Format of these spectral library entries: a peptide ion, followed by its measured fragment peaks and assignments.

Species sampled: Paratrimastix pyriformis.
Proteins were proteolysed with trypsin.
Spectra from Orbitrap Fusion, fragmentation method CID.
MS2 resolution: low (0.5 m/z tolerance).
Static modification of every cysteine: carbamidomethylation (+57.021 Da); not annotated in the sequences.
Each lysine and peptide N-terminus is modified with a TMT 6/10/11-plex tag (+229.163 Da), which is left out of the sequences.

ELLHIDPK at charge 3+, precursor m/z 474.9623
229.26 3
230.30 16
231.33 1
237.21 10 y2++
251.19 1
301.29 1
313.40 2
315.23 1
316.12 1
318.25 4
319.20 4
331.19 1
339.78 3
347.29 1
347.93 21
352.57 2
359.30 5
361.05 1
361.85 100 b4++
366.23 5
376.33 19 y1+
377.29 2 y1+ isotope
386.25 1
404.33 3
418.33 21 b5++
419.03 3
419.75 4 y5++
444.24 3 a2+
453.06 1
454.11 1
455.28 7
456.64 2
466.08 2
466.85 1
468.87 3
557.37 1
570.39 2
584.26 2
585.41 51 b3+
586.58 4 b3+ isotope
587.30 1
588.31 27 y3+
589.38 4 y3+ isotope
597.96 1
634.59 4
701.42 10 y4+
722.46 17 b4+
723.52 2 b4+ isotope
950.66 1
P(correct): 99%

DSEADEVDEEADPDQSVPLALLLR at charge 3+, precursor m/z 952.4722
341.17 12
401.26 56 y3+
402.39 8 y3+ isotope
428.33 6
509.24 9
514.41 12 y4+
527.12 5
561.25 5 b3+
585.41 7 y5+
589.23 7
610.36 7
624.11 7
652.56 8 y12-H2O++
661.58 45 y12++
663.01 5
675.29 5
688.29 11
718.78 8 y13++
747.35 5 b5+
752.57 6
781.90 6
787.45 14
795.57 100 y7+
796.70 45 y7+ isotope
853.20 6
876.34 12 b6+
894.65 12 y8+
917.35 5
934.81 7
937.95 9 b15++
940.18 9
941.44 8
943.93 6
972.55 12 b16-H2O++
973.81 6
975.58 30 b7+
976.69 17 b7+ isotope
977.84 5
981.77 22
982.61 10
984.78 6
1022.24 24 b17-H2O++
1031.17 8 b17++
1090.65 5 b8+
1110.72 5
1171.82 12 b20++
1219.55 10 b9+
1220.50 8 b9+ isotope
1228.80 5
1285.28 6
1321.98 22 y12+
1322.89 16 y12+ isotope
1324.40 5
1341.55 5 b23++
1349.57 5
1419.75 14 b11+
1420.59 10 b11+ isotope
1437.03 6 y13+
1438.01 9
1504.02 44
1505.01 36
1516.65 4 b12-H2O+
1534.79 41 b12+
1535.78 35 b12+ isotope
P(correct): 99%

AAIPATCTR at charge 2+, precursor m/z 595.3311
175.15 2 y1+
230.35 18
248.29 2
259.22 4 y2-NH3+
262.16 2
273.31 9 a1+
276.31 2 y2+
291.75 2
301.32 18 b1+
344.31 8
371.56 5
372.33 49 b2+
373.20 2 b2+ isotope
377.57 2
401.21 2
403.29 3
419.20 5 y3-NH3+
457.32 15 a3+
484.35 2
485.30 87 b3+
486.16 7 b3+ isotope
502.11 2
518.89 3
520.25 3 y4-NH3+
532.29 2
537.43 3 y4+
549.85 19
563.34 3
564.30 3
573.32 23
574.48 7
577.51 3
582.34 2 b4+
586.43 22 prec-H2O++
589.27 2
608.33 2
625.42 2
645.31 3
653.39 14 b5+
661.26 2
687.28 2
688.29 8 y6-NH3+
705.32 100 y6+
706.45 7 y6+ isotope
707.57 3
710.54 3
726.57 2
736.48 3 b6-H2O+
754.43 12 b6+
768.98 7
805.41 2
814.68 2
818.44 18 y7+
823.57 3
889.58 33 y8+
896.54 2 b7-H2O+
914.43 7 b7+
960.68 14
1015.66 8 b8+
1031.63 8
1032.61 16
1033.63 16
1034.58 32
1035.68 16
P(correct): 99%